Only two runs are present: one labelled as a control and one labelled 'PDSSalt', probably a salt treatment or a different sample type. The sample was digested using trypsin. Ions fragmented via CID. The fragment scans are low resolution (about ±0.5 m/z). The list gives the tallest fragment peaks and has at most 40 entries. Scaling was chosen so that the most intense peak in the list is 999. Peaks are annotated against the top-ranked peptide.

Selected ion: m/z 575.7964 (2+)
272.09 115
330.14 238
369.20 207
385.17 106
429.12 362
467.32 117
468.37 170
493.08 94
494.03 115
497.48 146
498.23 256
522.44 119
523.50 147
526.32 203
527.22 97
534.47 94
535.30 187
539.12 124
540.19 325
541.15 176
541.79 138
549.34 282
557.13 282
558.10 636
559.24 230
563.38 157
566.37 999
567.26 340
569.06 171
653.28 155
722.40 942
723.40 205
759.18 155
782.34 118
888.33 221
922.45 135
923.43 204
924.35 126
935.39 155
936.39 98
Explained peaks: 272.09 -> y2 +PR, 369.20 -> y3 +P, 722.40 -> y6 +PQQ, 330.14 -> b3 +DVD, 429.12 -> b4 +V, 526.32 -> b5 +P, 782.34 -> b7 +QQ, 498.23 -> a5, 566.37 -> p-H2O^2+, 527.22 -> b5 13C, 723.40 -> y6 13C
Candidates, best first:
  DVDVPQQPPR (99%)
Mods: none; Chemical formula: C49H79N15O17; Monoisotopic mass: 1149.5778 Da; Share of listed intensity explained: 41%; Bond coverage: 5 of 9; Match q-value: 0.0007; Neutral mass: 1149.578 Da